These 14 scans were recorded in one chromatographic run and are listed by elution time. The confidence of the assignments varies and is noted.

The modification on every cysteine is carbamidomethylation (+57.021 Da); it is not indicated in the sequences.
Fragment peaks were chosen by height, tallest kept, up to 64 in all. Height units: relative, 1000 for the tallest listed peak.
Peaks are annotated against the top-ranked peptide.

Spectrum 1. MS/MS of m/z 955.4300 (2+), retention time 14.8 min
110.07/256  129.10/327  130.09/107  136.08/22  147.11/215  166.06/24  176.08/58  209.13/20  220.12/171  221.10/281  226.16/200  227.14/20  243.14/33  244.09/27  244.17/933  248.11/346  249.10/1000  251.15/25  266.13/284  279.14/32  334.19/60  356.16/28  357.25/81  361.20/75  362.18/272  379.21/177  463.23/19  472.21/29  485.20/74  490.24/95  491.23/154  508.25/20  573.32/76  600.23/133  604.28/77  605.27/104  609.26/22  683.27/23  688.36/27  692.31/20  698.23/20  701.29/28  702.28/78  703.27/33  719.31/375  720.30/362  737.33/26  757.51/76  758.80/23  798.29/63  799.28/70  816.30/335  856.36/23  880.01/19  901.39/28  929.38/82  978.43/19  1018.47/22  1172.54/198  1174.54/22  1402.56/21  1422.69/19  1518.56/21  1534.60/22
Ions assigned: y1 at 147.11, y2 at 244.17, y3 at 357.25, y5 at 573.32, y6 at 688.36, y9 at 1018.47, y11 at 1172.54, b2 at 266.13, b3 at 379.21, b4 at 508.25, b6 at 737.33, b9 at 978.43, b13++ at 719.31, y1-H2O at 129.10, y1-NH3 at 130.09, y2-H2O at 226.16, y2-NH3 at 227.14, y13-H2O++ at 692.31, b2-H2O at 248.11, b2-NH3 at 249.10, b3-H2O at 361.20, b3-NH3 at 362.18, b4-H2O at 490.24, b4-NH3 at 491.23, b5-H2O at 604.28, b5-NH3 at 605.27, b6-NH3 at 720.30, b14-H2O at 1534.60, int LE at 243.14, int EN at 244.09, int HL at 251.15, int PGSN at 356.16, int PGSNE at 485.20, int PGSNED at 600.23, Imm-H at 110.07
Suggested sequence: QHLENDPGSNEDTDIPK isolated at M+1
Estimated probability: 0.90
Matched intensity: 78%
Source protein: Thioredoxin-like protein 1 (TXNL1, O43396)
Taxon: Homo sapiens

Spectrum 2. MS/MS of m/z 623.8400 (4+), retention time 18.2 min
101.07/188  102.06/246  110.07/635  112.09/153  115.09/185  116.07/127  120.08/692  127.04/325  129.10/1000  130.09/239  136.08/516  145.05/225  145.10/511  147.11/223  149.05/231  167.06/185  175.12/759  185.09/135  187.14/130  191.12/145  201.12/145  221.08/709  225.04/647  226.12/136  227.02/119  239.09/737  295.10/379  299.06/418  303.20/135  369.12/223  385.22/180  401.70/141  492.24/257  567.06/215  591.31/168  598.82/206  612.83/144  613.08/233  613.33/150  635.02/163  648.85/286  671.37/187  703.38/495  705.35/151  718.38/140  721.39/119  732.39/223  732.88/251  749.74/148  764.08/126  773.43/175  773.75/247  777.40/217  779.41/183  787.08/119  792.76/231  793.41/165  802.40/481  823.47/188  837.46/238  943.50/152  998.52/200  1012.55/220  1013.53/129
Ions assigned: y1 at 175.12, y4 at 492.24, y5 at 591.31, y6 at 705.35, y7 at 802.40, y7++ at 401.70, y9 at 1012.55, y11++ at 648.85, y13++ at 777.40, y18+++ at 703.38, b3 at 385.22, b10++ at 598.82, b12-NH3++ at 732.39, b14-NH3++ at 837.46, a2 at 201.12, Imm-Q at 101.07, Imm-E at 102.06, Imm-R-NH3 at 112.09, b12-NH3++ iso1 at 732.88
Suggested sequence: VERPSTLRQEQRPLPNVSTER
Estimated probability: 0.90
Mass error: +2.1 ppm
Matched intensity: 29%
Source protein: Uncharacterized protein C1orf198 (C1orf198, Q9H425)
Taxon: Homo sapiens

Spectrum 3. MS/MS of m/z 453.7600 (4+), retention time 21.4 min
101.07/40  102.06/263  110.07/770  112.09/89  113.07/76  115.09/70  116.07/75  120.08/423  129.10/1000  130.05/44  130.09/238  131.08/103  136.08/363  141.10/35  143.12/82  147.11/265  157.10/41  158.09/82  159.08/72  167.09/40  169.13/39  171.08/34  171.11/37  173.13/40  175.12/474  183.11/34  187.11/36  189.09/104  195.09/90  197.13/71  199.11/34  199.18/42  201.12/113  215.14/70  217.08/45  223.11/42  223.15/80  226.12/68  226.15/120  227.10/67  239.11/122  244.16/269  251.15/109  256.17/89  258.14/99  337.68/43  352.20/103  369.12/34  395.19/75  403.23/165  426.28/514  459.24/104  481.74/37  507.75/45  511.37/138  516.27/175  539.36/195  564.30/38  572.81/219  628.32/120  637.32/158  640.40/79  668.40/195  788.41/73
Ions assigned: y1 at 175.12, y3 at 403.23, y5++ at 337.68, y6++ at 395.19, y7++ at 459.24, y8++ at 516.27, y9++ at 572.81, y10++ at 637.32, b2 at 256.17, b4 at 426.28, b5 at 539.36, b6 at 668.40, y1-NH3 at 158.09, y8-NH3++ at 507.75, y9-NH3++ at 564.30, y10-H2O++ at 628.32, b2-NH3++ at 120.08, a5 at 511.37, Imm-E at 102.06, Imm-R-NH3 at 112.09
Suggested sequence: RVLGLELNKDRDVER
Estimated probability: 0.99
Mass error: +5.3 ppm
Matched intensity: 40%
Source protein: DNA excision repair protein ERCC-8 (ERCC8, Q13216)
Taxon: Homo sapiens

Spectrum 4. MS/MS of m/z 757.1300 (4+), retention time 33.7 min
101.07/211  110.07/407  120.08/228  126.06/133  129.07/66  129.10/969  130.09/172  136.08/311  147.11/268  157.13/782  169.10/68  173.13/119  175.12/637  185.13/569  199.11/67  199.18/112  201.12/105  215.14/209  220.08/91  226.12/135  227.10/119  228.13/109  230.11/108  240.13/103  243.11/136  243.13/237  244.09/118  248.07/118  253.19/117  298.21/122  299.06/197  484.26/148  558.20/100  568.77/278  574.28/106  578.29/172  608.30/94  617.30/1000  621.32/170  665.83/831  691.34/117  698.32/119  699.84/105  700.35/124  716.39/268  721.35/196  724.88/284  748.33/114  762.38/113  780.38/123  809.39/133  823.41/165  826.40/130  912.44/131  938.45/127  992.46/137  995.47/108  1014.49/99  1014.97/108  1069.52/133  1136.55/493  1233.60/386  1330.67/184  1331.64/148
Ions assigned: y1 at 175.12, y4 at 484.26, y5 at 621.32, y7 at 823.41, y8 at 938.45, y10 at 1136.55, y10++ at 568.77, y11 at 1233.60, y11++ at 617.30, y12++ at 665.83, y19++ at 1014.49, b2 at 185.13, b3 at 298.21, y11-H2O++ at 608.30, y13-NH3++ at 721.35, y20-H2O++ at 1069.52, a2 at 157.13, int AG at 129.07, int SL-CO at 173.13, int PT at 199.11, int SL at 201.12, int IE-CO at 215.14, int PQ at 226.12, int QT at 230.11, int IE at 243.13, int N[+0.9840]Q at 244.09, Imm-Q at 101.07, Imm-H at 110.07
Suggested sequence: ALIESLN[+0.9840]QKPQTAGDQPPPTDTTHATHR
Estimated probability: 0.30
Could also be: ALIESLNQKPQ[+0.9840]TAGDQPPPTDTTHATHR (prob. 0.25); ALIESLNQKPQTAGDQ[+0.9840]PPPTDTTHATHR (prob. 0.20); ALIESLNQ[+0.9840]KPQTAGDQPPPTDTTHATHR (prob. 0.15)
Positional isomers that this scan does not fully resolve.
Source protein: DnaJ homolog subfamily B member 12 (DNAJB12, Q9NXW2)
Taxon: Homo sapiens

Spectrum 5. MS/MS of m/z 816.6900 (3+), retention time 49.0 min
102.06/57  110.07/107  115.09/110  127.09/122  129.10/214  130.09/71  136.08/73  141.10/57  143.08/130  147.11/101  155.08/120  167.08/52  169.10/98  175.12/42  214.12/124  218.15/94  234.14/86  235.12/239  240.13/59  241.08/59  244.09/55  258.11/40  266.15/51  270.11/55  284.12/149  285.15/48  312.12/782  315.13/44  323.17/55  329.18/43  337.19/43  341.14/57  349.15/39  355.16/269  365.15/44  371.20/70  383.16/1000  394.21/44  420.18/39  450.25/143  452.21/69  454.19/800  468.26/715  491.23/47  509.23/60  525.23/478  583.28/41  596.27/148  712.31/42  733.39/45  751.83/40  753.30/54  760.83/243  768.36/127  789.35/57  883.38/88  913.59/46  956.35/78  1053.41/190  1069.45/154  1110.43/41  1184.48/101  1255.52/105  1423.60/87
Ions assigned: y1 at 147.11, y2 at 234.14, y3 at 371.20, y4 at 468.26, y5 at 583.28, y7 at 768.36, y8 at 883.38, y10 at 1069.45, y11 at 1184.48, y12 at 1255.52, y14 at 1423.60, y14++ at 712.31, y15++ at 760.83, y16++ at 789.35, y1-H2O at 129.10, y1-NH3 at 130.09, y4-H2O at 450.25, y15-H2O++ at 751.83, b3-H2O at 312.12, b4-H2O at 383.16, b5-H2O at 454.19, b6-H2O at 525.23, b7-H2O at 596.27, a1 at 102.06, int AA-CO at 115.09, int GP-CO at 127.09, int PA-CO at 141.10, int AA at 143.08, int GP at 155.08, int PA at 169.10, int AAA at 214.12, int PH at 235.12, int PAA at 240.13, int QD at 244.09, int AAD at 258.11, int PPA at 266.15, int DGP at 270.11, int AAAA at 285.15, int AADG at 315.13, int GPPA at 323.17, int PPAA at 337.19, int QDP at 341.14, int PAAD at 355.16, int PPAAD at 452.21, int PPAADG at 509.23, Imm-H at 110.07
Suggested sequence: Q[+0.9840]AEAAAAAADGPPAADGEDGQDPHSK
Estimated probability: 0.45
Could also be: AQ[+0.9840]EAAAAAADGPPAADGEDGQDPHSK (prob. 0.25)
The peaks leave doubt about the order of one residue pair.

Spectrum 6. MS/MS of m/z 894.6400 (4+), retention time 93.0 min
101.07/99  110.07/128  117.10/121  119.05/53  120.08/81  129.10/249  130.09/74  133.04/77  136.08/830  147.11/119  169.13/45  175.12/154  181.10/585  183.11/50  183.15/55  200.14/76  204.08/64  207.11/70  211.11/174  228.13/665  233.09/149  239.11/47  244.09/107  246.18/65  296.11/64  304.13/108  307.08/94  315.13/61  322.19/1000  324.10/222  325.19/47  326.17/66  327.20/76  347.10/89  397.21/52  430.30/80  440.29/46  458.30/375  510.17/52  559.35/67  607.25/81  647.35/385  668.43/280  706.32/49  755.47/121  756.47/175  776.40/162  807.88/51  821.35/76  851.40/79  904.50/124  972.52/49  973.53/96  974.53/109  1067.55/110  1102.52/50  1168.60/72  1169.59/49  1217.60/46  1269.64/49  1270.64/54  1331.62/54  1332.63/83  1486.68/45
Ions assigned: y1 at 175.12, y2 at 322.19, y5 at 647.35, y6 at 776.40, y7 at 904.50, y8 at 1067.55, y9 at 1168.60, y10 at 1269.64, y14++ at 807.88, y15++ at 851.40, b2 at 324.10, b4 at 510.17, a2 at 296.11, int ADQ at 315.13, int PLD at 326.17, int CAD at 347.10, Imm-Q at 101.07, Imm-H at 110.07, Imm-F at 120.08, Imm-C(cam) at 133.04, Imm-Y at 136.08, y10 iso1 at 1270.64
Suggested sequence: YCADQQPEN[+0.9840]HEVDTSVSGAGCTTYKEPLDFR
Estimated probability: 0.40
Could also be: YCADQQ[+0.9840]PENHEVDTSVSGAGCTTYKEPLDFR (prob. 0.20); YCADQ[+0.9840]QPENHEVDTSVSGAGCTTYKEPLDFR (prob. 0.20); YCADQQPENHEVDTSVSGAGCTTYKEPLDFR isolated at M+1 (prob. 0.10)
Source protein: RAB7A-interacting MON1-CCZ1 complex subunit 1 (RIMOC1, A6NDU8)
Taxon: Homo sapiens

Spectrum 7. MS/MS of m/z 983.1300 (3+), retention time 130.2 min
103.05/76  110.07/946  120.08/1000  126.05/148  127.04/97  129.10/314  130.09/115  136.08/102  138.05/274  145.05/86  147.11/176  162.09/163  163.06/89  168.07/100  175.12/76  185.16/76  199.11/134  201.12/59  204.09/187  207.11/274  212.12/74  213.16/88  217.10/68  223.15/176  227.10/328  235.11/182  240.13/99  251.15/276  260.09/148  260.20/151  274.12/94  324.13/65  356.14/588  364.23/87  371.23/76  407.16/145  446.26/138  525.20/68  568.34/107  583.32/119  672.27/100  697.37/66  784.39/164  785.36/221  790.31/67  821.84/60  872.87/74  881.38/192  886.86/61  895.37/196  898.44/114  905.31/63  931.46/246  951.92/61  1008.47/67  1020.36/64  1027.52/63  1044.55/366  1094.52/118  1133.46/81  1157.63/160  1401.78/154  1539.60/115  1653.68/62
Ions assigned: y1 at 147.11, y2 at 260.20, y4 at 446.26, y5 at 583.32, y7 at 784.39, y8 at 931.46, y9 at 1044.55, y10 at 1157.63, b2 at 235.11, b4 at 407.16, b13 at 1539.60, b15++ at 895.37, b16++ at 951.92, y1-H2O at 129.10, y1-NH3 at 130.09, y3-H2O at 371.23, y9-NH3 at 1027.52, b2-H2O at 217.10, b3-H2O at 274.12, b15-NH3++ at 886.86, a2 at 207.11, int LH-CO at 223.15, int LH at 251.15, int SGD at 260.09, int HGE at 324.13, int LHI at 364.23, Imm-H at 110.07, Imm-F at 120.08
Suggested sequence: FSGDLDDQTCREDLHILFSNHGEIK isolated at M+1
Estimated probability: 0.90
Matched intensity: 57%
Source protein: Lupus La protein (SSB, P05455)
Taxon: Homo sapiens

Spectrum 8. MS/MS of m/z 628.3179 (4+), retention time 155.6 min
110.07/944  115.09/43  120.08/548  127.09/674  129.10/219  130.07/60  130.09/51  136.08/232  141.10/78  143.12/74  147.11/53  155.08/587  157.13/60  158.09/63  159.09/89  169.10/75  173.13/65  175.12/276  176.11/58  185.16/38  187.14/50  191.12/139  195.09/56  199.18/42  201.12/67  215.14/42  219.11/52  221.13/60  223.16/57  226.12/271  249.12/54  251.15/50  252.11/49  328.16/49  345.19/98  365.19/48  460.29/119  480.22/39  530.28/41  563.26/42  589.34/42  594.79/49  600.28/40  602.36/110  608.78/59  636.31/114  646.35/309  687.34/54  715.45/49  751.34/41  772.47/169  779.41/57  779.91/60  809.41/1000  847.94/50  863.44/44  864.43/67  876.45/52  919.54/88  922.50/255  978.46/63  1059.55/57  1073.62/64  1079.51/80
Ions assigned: y1 at 175.12, y4 at 460.29, y5 at 589.34, y6 at 646.35, y7 at 809.41, y8 at 922.50, y9 at 1059.55, y9++ at 530.28, y14++ at 779.41, y15++ at 847.94, y16++ at 876.45, b2 at 155.08, b3 at 226.12, y1-NH3 at 158.09, a2 at 127.09, int PA-CO at 141.10, int PA at 169.10, int TL-CO at 187.14, int AF-CO at 191.12, int GH at 195.09, int TL at 215.14, int AF at 219.11, int FT-CO at 221.13, int HI-CO at 223.16, int FT at 249.12, int HI at 251.15, int NH at 252.11, int LNH at 365.19, int DLNH at 480.22, Imm-H at 110.07, Imm-F at 120.08, Imm-Y at 136.08, y14++ iso1 at 779.91
Suggested sequence: GPAFTN[+0.9840]GLGHGVDLNHIYGETLAR
Estimated probability: 0.95
Mass error: +3.0 ppm
Matched intensity: 75%
Source protein: Prostaglandin G/H synthase 2 (PTGS2, P35354)
Taxon: Homo sapiens

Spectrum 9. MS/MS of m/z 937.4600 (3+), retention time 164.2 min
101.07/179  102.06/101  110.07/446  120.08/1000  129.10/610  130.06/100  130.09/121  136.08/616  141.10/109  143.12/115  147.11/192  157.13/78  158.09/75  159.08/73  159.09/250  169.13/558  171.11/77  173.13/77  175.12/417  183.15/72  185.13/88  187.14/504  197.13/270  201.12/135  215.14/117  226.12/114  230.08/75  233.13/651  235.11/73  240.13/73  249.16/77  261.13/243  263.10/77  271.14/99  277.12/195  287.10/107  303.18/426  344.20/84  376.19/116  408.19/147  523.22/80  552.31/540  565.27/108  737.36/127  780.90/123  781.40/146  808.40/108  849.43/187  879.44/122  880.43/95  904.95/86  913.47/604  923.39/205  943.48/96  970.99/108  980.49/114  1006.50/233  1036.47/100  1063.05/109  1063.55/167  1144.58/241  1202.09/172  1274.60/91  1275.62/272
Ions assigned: y1 at 175.12, y4 at 552.31, y7 at 943.48, y12++ at 780.90, y13++ at 849.43, y14++ at 913.47, y15++ at 970.99, y16++ at 1006.50, y17++ at 1063.05, y18++ at 1144.58, y19++ at 1202.09, y20++ at 1275.62, b2 at 261.13, b3 at 408.19, b4 at 523.22, y1-NH3 at 158.09, y14-NH3++ at 904.95, b2-CH4SO at 197.13, b3-CH4SO at 344.20, a2 at 233.13, int LA-CO at 157.13, int LA at 185.13, int TL-CO at 187.14, int TL at 215.14, int FD-CO at 235.11, int FD at 263.10, int LFD at 376.19, Imm-Q at 101.07, Imm-E at 102.06, Imm-H at 110.07, Imm-F at 120.08, Imm-Y at 136.08, y12++ iso1 at 781.40, y17++ iso1 at 1063.55
Suggested sequence: M[+15.9949]LFDYLADKHGFRQEYLDTLYR
Estimated probability: 0.99
Mass error: +1.7 ppm
Matched intensity: 64%
Source protein: Eukaryotic translation initiation factor 3 subunit E (EIF3E, P60228)
Taxon: Homo sapiens

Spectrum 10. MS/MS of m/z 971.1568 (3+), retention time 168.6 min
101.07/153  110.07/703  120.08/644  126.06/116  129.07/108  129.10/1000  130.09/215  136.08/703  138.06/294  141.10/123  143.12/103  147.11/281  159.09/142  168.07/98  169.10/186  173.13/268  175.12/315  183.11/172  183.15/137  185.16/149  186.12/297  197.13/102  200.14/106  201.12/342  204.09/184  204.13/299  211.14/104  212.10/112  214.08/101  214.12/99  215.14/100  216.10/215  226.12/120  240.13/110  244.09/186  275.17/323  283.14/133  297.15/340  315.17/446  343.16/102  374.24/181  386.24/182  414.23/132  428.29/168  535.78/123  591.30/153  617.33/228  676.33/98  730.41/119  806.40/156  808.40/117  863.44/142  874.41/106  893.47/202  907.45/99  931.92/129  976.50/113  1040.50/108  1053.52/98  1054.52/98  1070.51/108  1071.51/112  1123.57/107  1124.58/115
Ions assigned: y1 at 147.11, y2 at 204.13, y3 at 275.17, y4 at 374.24, y6 at 617.33, y7 at 730.41, y8 at 893.47, y9 at 1040.50, b2 at 201.12, b3 at 315.17, b4 at 414.23, b10 at 1053.52, b11++ at 591.30, b15++ at 806.40, y1-H2O at 129.10, y1-NH3 at 130.09, y2-H2O at 186.12, b2-H2O at 183.11, b3-H2O at 297.15, b13-H2O++ at 676.33, a2 at 173.13, a4 at 386.24, int AG at 129.07, int NV at 214.12, int TN at 216.10, int NE at 244.09, int NEV at 343.16, Imm-Q at 101.07, Imm-H at 110.07, Imm-F at 120.08, Imm-Y at 136.08, b10 iso1 at 1054.52
Suggested sequence: VTNVKDGTTHQTSLELFM[+15.9949]YLNEVAGK
Estimated probability: 0.99
Mass error: +1.8 ppm
Matched intensity: 67%
Source protein: Argininosuccinate synthase (ASS1, P00966)
Taxon: Homo sapiens

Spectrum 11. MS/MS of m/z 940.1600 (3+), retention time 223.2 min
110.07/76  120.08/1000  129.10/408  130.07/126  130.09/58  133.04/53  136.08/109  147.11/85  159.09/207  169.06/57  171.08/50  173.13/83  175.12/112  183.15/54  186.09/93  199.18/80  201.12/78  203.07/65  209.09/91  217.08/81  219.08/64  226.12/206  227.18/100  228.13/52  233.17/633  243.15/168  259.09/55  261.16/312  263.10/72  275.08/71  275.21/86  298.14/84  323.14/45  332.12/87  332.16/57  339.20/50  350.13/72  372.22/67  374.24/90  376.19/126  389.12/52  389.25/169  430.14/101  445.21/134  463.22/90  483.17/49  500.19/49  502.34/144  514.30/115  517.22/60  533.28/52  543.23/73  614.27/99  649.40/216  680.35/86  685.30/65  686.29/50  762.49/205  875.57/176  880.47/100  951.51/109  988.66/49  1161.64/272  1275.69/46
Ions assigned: y1 at 147.11, y2 at 275.21, y3 at 389.25, y4 at 502.34, y5 at 649.40, y6 at 762.49, y7 at 875.57, y8 at 988.66, b2 at 261.16, b3 at 376.19, b4 at 463.22, y1-H2O at 129.10, y1-NH3 at 130.09, y3-NH3 at 372.22, b2-H2O at 243.15, b4-H2O at 445.21, a2 at 233.17, int SI-CO at 173.13, int II-CO at 199.18, int SI at 201.12, int DS at 203.07, int TD at 217.08, int II at 227.18, int LN at 228.13, int FD at 263.10, int CN at 275.08, int FDS-H2O at 332.12, int FDS at 350.13, int ILF at 374.24, int CNN at 389.12, int CNNK at 517.22, Imm-F at 120.08, Imm-C(cam) at 133.04, Imm-W at 159.09
Suggested sequence: LFDSICNNKWFTDTSIILFLNKK isolated at M+1
Estimated probability: 0.85
Matched intensity: 68%

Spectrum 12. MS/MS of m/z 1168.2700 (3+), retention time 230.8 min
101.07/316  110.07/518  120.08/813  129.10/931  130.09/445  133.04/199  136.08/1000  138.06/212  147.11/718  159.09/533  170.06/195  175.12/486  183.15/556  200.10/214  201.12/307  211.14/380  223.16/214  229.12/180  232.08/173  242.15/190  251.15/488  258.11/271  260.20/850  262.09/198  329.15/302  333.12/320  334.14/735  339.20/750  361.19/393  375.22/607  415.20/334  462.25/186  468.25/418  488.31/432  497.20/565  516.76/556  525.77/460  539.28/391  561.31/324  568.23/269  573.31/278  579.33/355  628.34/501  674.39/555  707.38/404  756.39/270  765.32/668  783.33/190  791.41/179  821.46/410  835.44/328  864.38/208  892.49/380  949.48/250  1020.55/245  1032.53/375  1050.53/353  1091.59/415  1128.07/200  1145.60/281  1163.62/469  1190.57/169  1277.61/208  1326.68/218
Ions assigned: y1 at 147.11, y2 at 260.20, y3 at 375.22, y4 at 488.31, y5 at 674.39, y6 at 821.46, y7 at 892.49, y8 at 1020.55, y9 at 1091.59, b2 at 251.15, b5 at 579.33, b6 at 707.38, b7 at 835.44, b8 at 949.48, b9 at 1050.53, b9++ at 525.77, b10 at 1163.62, b11 at 1326.68, y1-H2O at 129.10, y1-NH3 at 130.09, b4-H2O at 462.25, b5-H2O at 561.31, b9-H2O at 1032.53, b9-H2O++ at 516.76, b10-H2O at 1145.60, b10-H2O++ at 573.31, a2 at 223.16, int PL-CO at 183.15, int AQ at 200.10, int TV at 201.12, int PL at 211.14, int ID at 229.12, int CA at 232.08, int LQ at 242.15, int QE at 258.11, int TC at 262.09, int QEA at 329.15, int TCA at 333.12, int PLQ at 339.20, int WID at 415.20, int PLQE at 468.25, int PLQEA at 539.28, Imm-Q at 101.07, Imm-H at 110.07, Imm-F at 120.08, Imm-C(cam) at 133.04, Imm-Y at 136.08, Imm-W at 159.09
Suggested sequence: HLQTVQQNTIYTCATPLQEALAQAFWIDIK isolated at M+1
Estimated probability: 0.90
Matched intensity: 78%
Source protein: Kynurenine--oxoglutarate transaminase 3 (KYAT3, Q6YP21)
Taxon: Homo sapiens

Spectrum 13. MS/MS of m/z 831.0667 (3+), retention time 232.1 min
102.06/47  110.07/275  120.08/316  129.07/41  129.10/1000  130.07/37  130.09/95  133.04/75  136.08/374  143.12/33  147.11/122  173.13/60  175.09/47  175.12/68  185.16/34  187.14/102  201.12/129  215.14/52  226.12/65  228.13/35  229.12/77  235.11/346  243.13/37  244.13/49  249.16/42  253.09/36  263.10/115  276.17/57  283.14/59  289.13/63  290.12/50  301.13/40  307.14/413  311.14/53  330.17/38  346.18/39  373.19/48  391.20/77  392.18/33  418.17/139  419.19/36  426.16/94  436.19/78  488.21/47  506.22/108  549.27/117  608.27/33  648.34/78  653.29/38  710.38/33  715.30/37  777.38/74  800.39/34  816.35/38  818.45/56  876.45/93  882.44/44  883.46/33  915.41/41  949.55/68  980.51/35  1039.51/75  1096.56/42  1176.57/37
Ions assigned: y1 at 147.11, y2 at 307.14, y3 at 436.19, y4 at 549.27, y5 at 648.34, y6 at 777.38, y7 at 876.45, y8 at 1039.51, y9 at 1176.57, b2 at 263.10, b3 at 391.20, b4 at 506.22, b5 at 653.29, b6 at 816.35, y1-H2O at 129.10, y1-NH3 at 130.09, y2-H2O at 289.13, y2-NH3 at 290.12, y3-H2O at 418.17, b3-H2O at 373.19, b4-H2O at 488.21, a2 at 235.11, int LS-CO at 173.13, int LS at 201.12, int LE-CO at 215.14, int VE at 229.12, int LE at 243.13, int KD at 244.13, int DH at 253.09, int FK at 276.17, int FY-CO at 283.14, int HY at 301.13, int FY at 311.14, int YVE at 392.18, int DFY at 426.16, Imm-E at 102.06, Imm-H at 110.07, Imm-F at 120.08, Imm-C(cam) at 133.04, Imm-Y at 136.08
Suggested sequence: DFKDFYLSIADHYVEVLECK
Estimated probability: 0.99
Mass error: +0.2 ppm
Matched intensity: 83%
Source protein: Cartilage-associated protein (CRTAP, O75718)
Taxon: Homo sapiens

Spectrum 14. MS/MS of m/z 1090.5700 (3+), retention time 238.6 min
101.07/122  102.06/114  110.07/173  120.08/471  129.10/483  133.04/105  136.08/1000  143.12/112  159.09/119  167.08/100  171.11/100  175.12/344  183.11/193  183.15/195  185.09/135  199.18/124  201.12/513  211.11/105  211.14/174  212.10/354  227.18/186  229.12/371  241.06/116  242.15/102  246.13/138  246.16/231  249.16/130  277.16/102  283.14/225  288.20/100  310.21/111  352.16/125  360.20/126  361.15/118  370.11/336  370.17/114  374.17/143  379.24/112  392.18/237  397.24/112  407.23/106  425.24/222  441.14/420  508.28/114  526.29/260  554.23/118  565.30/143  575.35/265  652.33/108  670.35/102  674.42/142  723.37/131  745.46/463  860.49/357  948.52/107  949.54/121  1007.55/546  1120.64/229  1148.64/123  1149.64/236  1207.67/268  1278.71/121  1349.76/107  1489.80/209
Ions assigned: y1 at 175.12, y2 at 288.20, y5 at 575.35, y6 at 674.42, y7 at 745.46, y8 at 860.49, y9 at 1007.55, y10 at 1120.64, y11 at 1207.67, y12 at 1278.71, y14 at 1489.80, b2 at 229.12, b3 at 392.18, b2-H2O at 211.11, b3-H2O at 374.17, b11-NH3++ at 652.33, a1 at 102.06, a2 at 201.12, int AV-CO at 143.12, int SP-H2O at 167.08, int AV at 171.11, int PL-CO at 183.15, int SP at 185.09, int LI-CO at 199.18, int PL at 211.14, int PN at 212.10, int LI at 227.18, int LQ at 242.15, int YL-CO at 249.16, int YL at 277.16, int PNA at 283.14, int PLV at 310.21, int SPNA at 370.17, Imm-Q at 101.07, Imm-F at 120.08, Imm-C(cam) at 133.04, Imm-Y at 136.08
Suggested sequence: EVYLQDSFKPLVCISPNASLFDAVSSLIR isolated at M+1
Estimated probability: 0.90
Matched intensity: 65%
Source protein: 5'-AMP-activated protein kinase subunit gamma-1 (PRKAG1, P54619)
Taxon: Homo sapiens

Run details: Sample from Homo sapiens. Sample details: material: primary fibroblasts; treatment: interleukin 1-beta; extract: cytoplasmic fraction; method: Q Exactive, data-dependent, label-free. Cleavage enzyme: trypsin. Peptides were fragmented with HCD.